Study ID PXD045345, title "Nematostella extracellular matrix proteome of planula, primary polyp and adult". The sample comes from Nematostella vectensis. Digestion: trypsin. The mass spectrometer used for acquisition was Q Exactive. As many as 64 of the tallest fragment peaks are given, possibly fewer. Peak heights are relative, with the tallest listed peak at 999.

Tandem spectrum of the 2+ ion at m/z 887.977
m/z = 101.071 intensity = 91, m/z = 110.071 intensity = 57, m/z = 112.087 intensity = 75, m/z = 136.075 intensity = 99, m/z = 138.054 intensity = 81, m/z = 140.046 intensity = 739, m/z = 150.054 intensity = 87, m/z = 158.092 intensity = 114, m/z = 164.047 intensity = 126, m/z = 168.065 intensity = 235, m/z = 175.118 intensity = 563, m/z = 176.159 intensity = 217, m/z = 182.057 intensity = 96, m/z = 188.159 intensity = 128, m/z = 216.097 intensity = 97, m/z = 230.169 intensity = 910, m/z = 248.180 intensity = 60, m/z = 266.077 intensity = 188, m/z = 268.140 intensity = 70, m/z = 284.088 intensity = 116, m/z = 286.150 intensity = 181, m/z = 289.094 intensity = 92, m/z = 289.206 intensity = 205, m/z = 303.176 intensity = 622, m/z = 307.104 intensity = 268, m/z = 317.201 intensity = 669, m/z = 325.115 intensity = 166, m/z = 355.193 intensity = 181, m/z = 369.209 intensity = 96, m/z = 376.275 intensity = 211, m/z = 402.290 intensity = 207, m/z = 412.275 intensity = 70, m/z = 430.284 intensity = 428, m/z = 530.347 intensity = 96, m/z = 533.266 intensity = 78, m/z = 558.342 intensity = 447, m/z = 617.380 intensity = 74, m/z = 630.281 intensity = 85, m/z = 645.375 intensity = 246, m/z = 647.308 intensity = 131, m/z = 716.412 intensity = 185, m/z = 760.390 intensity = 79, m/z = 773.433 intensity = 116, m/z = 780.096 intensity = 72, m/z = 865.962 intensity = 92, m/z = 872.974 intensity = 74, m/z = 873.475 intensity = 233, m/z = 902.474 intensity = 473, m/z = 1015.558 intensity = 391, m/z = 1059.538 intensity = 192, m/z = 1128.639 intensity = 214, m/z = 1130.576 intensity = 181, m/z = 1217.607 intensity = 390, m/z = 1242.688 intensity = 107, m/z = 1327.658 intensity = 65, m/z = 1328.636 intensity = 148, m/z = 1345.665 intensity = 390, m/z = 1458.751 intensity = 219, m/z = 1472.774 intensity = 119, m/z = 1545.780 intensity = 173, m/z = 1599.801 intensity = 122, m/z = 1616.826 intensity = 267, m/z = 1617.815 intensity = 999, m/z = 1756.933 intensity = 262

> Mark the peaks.
175.12 = y1, 303.18 = y2, 533.27 = y4, 647.31 = y5, 760.39 = y6, 873.48 = y7, 1059.54 = y9, 1130.58 = y10, 1217.61 = y11, 1345.67 = y12, 1458.75 = y13, 317.20 = b1, 430.28 = b2, 558.34 = b3, 645.38 = b4, 716.41 = b5, 773.43 = b6, 902.47 = b7, 1015.56 = b8, 1128.64 = b9, 1242.69 = b10, 1472.77 = b12, 158.09 = y1-17, 286.15 = y2-17, 630.28 = y5-17, 1327.66 = y12-18, 1328.64 = y12-17, 412.28 = b2-18, 289.21 = a1, 402.29 = a2, 530.35 = a3, 617.38 = a4, 216.10 = int QS, 101.07 = imm. Q, 112.09 = imm. R-17, 230.17 = cleaved tag

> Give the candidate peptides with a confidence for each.
* (tmt)-SIQSAGELINTEQR, probability 0.99